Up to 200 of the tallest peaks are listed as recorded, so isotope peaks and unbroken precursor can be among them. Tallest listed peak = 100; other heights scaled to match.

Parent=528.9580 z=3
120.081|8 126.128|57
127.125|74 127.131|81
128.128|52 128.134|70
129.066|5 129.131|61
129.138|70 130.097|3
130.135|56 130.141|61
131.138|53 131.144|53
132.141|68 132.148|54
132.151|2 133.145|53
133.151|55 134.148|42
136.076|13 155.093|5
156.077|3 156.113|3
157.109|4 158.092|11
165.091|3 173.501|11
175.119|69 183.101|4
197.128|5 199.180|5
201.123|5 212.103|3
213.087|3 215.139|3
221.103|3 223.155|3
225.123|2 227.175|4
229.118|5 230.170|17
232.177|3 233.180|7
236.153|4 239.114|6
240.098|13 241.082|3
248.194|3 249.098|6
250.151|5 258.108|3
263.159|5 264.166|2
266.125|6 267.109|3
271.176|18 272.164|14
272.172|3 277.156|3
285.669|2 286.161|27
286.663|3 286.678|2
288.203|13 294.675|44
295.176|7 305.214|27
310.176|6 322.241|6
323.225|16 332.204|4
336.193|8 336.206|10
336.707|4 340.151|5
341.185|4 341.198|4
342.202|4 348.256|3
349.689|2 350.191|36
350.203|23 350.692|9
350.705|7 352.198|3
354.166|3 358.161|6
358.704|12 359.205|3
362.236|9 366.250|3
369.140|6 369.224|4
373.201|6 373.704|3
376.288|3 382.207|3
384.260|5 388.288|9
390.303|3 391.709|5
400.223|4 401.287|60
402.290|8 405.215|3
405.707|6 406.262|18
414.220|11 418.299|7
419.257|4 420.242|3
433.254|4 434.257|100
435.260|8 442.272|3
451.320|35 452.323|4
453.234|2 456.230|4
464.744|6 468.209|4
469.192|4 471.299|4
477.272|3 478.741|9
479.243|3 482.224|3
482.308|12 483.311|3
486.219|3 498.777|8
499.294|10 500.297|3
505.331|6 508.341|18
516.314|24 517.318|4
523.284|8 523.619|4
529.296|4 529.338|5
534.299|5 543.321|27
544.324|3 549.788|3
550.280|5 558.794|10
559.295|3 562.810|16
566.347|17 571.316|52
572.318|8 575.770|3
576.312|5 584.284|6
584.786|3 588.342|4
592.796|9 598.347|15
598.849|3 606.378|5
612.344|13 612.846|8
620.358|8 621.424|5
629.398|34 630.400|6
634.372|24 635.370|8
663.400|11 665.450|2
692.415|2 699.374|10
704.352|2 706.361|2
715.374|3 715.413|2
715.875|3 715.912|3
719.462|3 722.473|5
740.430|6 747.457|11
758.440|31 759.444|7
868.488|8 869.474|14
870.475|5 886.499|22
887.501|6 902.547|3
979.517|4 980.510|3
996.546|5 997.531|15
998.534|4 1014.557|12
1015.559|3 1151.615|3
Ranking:
#1 [TMTpro]-EHQQELDILR [0.99]
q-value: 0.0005; Protein: Golgin subfamily A member 4 (Golga4, Q5U4E6); Protein positions: 1991-2000; Measured neutral mass: 1583.852 Da; Stretches of unproven order: none
Peaks accounted for:
434.257	b1
127.131	reporter ion
127.125	reporter ion
129.138	reporter ion
128.134	reporter ion
175.119	y1
132.141	reporter ion
130.141	reporter ion
129.131	reporter ion
401.287	y3
126.128	reporter ion
130.135	reporter ion
133.151	reporter ion
132.148	reporter ion
133.145	reporter ion
131.138	reporter ion
131.144	reporter ion
571.316	b2
128.128	reporter ion
134.148	reporter ion
350.191	b3^2+
629.398	y5
758.440	y6
305.214	intact tag
286.161	b2^2+
543.321	a2
516.314	y4
886.499	y7
406.262	a1
271.176	y2-NH3
997.531	y8-NH3
869.474	y7-NH3
288.203	y2
240.098	internal QE-H2O
1014.557	y8
158.092	y1-NH3
414.220	b4^2+
699.374	b3
592.796	b7^2+
478.741	b5^2+
350.692	b3^2+ isotope
498.777	y8-H2O^2+
868.488	y7-H2O
523.284	p-NH3^3+
572.318	b2 isotope
402.290	y3 isotope
435.260	b1 isotope
759.444	y6 isotope
266.125	internal HQ
584.284	b7-NH3^2+
887.501	y7 isotope
358.161	internal ELD
405.707	b4-NH3^2+
630.400	y5 isotope
740.430	y6-H2O
199.180	internal IL-CO
576.312	y9^2+
229.118	internal LD
340.151	internal ELD-H2O
201.123	internal LD-CO
870.475	y7-NH3 isotope
996.546	y8-H2O
384.260	y3-NH3
341.185	b3-H2O^2+
517.318	y4 isotope
227.175	internal IL
342.202	internal LDI
998.534	y8-NH3 isotope
523.619	p-NH3^3+ isotope
157.109	y1-H2O
486.219	internal QELD
258.108	internal QE
584.786	b7-NH3^2+ isotope
277.156	b2-H2O^2+
1015.559	y8 isotope
1151.615	y9
405.215	b4-H2O^2+
544.324	a2 isotope
479.243	b5^2+ isotope
286.663	b2^2+ isotope
132.151	reporter ion

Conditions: Taxon: Rattus norvegicus. The sample: material: whole brain. Digested with trypsin. Spectra from Orbitrap Fusion, fragmentation method HCD.